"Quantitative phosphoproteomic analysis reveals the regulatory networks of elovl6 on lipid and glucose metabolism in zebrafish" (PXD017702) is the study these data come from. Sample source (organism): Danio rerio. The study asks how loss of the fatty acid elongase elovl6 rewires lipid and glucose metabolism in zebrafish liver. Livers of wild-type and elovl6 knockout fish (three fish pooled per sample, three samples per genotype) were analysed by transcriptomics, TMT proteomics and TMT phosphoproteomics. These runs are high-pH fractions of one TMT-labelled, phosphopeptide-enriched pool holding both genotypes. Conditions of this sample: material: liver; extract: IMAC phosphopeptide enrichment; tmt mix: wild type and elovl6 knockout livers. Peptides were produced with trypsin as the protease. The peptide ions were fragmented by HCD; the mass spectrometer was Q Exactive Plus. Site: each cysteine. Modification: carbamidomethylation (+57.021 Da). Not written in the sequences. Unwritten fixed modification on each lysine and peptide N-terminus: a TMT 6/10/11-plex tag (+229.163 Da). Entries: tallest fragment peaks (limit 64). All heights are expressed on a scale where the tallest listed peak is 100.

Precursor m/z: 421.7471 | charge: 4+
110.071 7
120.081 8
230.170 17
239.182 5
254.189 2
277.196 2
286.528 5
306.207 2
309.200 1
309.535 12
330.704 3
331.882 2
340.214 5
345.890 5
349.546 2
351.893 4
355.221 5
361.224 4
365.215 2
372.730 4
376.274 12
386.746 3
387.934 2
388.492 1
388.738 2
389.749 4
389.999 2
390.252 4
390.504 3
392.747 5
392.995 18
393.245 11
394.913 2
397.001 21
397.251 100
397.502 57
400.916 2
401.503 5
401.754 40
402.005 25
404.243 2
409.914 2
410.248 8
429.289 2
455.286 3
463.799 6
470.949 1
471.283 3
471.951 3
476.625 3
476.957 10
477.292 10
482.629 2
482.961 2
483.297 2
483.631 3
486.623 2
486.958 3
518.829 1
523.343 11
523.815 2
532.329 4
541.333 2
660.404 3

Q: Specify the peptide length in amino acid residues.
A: A total of 7 residues.

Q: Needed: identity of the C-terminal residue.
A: K, that is, lysine.

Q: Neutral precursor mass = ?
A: Take the m/z, subtract 1.00728, multiply what remains by 4, and you get 1682.959 Da.

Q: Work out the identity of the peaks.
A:
  110.071 imm(H)
  120.081 imm(F)
  230.170 whole tag
  286.528 b3+++
  330.704 y3++
  365.215 y4-H3PO4++
  376.274 y1
  397.251 p-H3PO4++++
  397.502 p-H3PO4++++ 13C
  429.289 b3++
  463.799 b4-H3PO4++
  523.343 y2
  532.329 b5-H3PO4++
  660.404 y3

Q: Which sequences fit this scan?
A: RKNS(ph)HFK
Posterior probability: 95%